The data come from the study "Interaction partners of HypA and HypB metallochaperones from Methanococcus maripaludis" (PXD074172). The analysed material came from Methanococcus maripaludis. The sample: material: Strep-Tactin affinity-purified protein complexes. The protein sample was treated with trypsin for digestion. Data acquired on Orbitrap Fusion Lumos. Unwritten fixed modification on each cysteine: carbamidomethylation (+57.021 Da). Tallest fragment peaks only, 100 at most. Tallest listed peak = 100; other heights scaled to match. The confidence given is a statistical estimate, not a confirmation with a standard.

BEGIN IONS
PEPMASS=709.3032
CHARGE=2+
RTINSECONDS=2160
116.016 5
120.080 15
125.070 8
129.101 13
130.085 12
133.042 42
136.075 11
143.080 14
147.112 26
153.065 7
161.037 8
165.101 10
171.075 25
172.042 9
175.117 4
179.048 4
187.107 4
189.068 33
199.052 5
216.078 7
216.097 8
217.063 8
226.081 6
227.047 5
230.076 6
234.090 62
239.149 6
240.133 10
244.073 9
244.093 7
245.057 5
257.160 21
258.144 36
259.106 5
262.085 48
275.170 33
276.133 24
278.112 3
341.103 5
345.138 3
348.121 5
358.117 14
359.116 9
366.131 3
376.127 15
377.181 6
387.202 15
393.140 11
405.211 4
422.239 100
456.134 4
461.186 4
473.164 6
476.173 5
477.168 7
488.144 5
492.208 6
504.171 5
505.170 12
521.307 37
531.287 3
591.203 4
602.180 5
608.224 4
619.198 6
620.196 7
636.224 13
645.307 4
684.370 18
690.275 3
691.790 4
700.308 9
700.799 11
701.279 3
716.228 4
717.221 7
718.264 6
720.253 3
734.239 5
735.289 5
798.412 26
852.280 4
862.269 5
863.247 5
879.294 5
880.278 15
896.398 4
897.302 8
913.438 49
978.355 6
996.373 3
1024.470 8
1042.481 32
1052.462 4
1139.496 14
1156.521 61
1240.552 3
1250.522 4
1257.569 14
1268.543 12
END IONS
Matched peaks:
- 147.11: y1
- 275.17: y2
- 422.24: y3
- 521.31: y4
- 684.37: y5
- 798.41: y6
- 913.44: y7
- 1042.48: y8
- 1156.52: y9
- 1257.57: y10
- 262.09: b2
- 376.13: b3
- 505.17: b4
- 620.20: b5
- 734.24: b6
- 897.30: b7
- 996.37: b8
- 129.10: y1-H2O
- 130.09: y1-NH3
- 257.16: y2-H2O
- 258.14: y2-NH3
- 405.21: y3-NH3
- 1024.47: y8-H2O
- 1139.50: y9-NH3
- 1240.55: y10-NH3
- 244.07: b2-H2O
- 358.12: b3-H2O
- 488.14: b4-NH3
- 602.18: b5-H2O
- 716.23: b6-H2O
- 879.29: b7-H2O
- 880.28: b7-NH3
- 978.36: b8-H2O
- 133.04: a1
- 234.09: a2
- 216.10: int(TN)
- 226.08: int(NE-H2O)
- 230.08: int(DN)
- 244.09: int(NE)
- 276.13: int(FQ)
- 278.11: int(NY)
- 345.14: int(TNE)
- 359.12: int(NED)
- 377.18: int(NYV)
- 393.14: int(DNY)
- 473.16: int(NEDN)
- 492.21: int(DNYV)
- 120.08: F immonium
- 136.08: Y immonium
Candidate: CTNEDNYVFQK
Confidence: 99%
Runners-up: none
Monoisotopic mass: 1416.5980 Da
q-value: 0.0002
Neutral mass: 1416.592 Da
Order not shown by the fragments: none